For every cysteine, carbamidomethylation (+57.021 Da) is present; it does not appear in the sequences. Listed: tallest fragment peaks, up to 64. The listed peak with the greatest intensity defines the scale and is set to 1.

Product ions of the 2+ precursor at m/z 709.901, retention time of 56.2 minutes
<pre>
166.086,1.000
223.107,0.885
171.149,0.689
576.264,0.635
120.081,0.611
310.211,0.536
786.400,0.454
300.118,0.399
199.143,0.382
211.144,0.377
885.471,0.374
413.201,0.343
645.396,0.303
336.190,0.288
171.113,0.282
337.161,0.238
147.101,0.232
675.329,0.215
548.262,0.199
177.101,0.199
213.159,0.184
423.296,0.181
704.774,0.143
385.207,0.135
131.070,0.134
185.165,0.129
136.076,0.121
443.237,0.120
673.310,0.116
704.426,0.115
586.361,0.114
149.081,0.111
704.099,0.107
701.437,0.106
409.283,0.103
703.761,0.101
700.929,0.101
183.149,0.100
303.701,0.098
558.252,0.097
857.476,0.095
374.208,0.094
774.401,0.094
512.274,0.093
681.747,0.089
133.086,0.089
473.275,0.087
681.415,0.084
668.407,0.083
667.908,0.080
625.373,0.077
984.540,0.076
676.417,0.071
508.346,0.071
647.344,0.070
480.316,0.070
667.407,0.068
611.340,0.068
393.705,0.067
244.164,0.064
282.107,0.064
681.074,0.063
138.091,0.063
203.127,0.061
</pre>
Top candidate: VVPSDLYPLVLGF
Certainty: 99%
Other possibilities: none found
Modified residues: none
Formula: C70H107N13O18
Explained intensity: 54%
Bond coverage: 7 of 12
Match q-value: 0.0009
Protein: Nucleolar and coiled-body phosphoprotein 1 (NOLC1, Q14978)
Position in protein: 9-21
Measured neutral mass: 1417.787 Da
Identified fragments:
166.086 → y1
223.107 → y2
336.190 → y3
645.396 → y6
199.143 → b2
611.340 → b6
774.401 → b7
984.540 → b9
171.149 → a2
282.107 → internal-PSD-H2O
300.118 → internal-PSD
310.211 → internal-PLV
374.208 → internal-LYP
413.201 → internal-PSDL
423.296 → internal-PLVL
473.275 → internal-YPLV
480.316 → internal-PLVLG
576.264 → internal-PSDLY
120.081 → imm. F
136.076 → imm. Y

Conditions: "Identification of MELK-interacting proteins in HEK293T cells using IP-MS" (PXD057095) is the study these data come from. The material is from Homo sapiens. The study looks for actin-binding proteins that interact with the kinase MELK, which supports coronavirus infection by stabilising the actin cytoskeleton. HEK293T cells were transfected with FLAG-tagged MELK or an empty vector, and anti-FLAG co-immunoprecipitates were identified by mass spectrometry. Proteins were digested with trypsin. Spectra were recorded on Q Exactive HF using HCD fragmentation.